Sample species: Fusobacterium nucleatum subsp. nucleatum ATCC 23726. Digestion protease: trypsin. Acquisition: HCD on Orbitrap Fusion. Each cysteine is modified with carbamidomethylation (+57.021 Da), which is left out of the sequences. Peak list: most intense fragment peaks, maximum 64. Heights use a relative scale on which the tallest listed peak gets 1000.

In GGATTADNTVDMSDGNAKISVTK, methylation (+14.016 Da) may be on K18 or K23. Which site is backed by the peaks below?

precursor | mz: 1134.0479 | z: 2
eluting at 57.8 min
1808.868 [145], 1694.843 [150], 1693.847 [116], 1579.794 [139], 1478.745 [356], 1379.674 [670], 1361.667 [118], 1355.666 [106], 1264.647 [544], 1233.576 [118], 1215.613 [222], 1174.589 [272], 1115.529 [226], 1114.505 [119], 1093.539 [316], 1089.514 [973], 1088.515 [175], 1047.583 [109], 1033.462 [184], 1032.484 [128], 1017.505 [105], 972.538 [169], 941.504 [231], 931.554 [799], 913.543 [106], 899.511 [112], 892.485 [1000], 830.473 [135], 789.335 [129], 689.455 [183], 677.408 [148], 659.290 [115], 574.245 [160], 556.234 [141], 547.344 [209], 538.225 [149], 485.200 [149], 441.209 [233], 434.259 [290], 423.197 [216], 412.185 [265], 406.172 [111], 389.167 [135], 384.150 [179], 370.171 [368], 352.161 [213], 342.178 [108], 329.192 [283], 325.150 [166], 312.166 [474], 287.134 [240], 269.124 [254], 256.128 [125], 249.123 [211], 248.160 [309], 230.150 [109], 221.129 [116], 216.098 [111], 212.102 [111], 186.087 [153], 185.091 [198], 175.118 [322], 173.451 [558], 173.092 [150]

Evidence: y2 at 248.160, y4 at 434.259 and y5 at 547.344. Fits K18. Does not fit K23. The residue carrying it is K18: GGATTADNTVDMSDGNAK(me)ISVTK.

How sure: 90%
Peak identities: [(186.09, "b3"), (230.15, "y2-H2O"), (248.16, "y2"), (269.12, "b4-H2O"), (287.13, "b4"), (370.17, "b5-H2O"), (389.17, "int TTAD"), (434.26, "y4"), (441.21, "b6-H2O"), (547.34, "y5"), (556.23, "b7-H2O"), (574.25, "b7"), (689.46, "y6"), (789.34, "b9"), (913.54, "y9-H2O"), (931.55, "y9"), (1264.65, "y12"), (1361.67, "y13-H2O"), (1379.67, "y13"), (1478.75, "y14"), (1579.79, "y15"), (1693.85, "y16"), (1694.84, "y16 13C"), (1808.87, "y17")]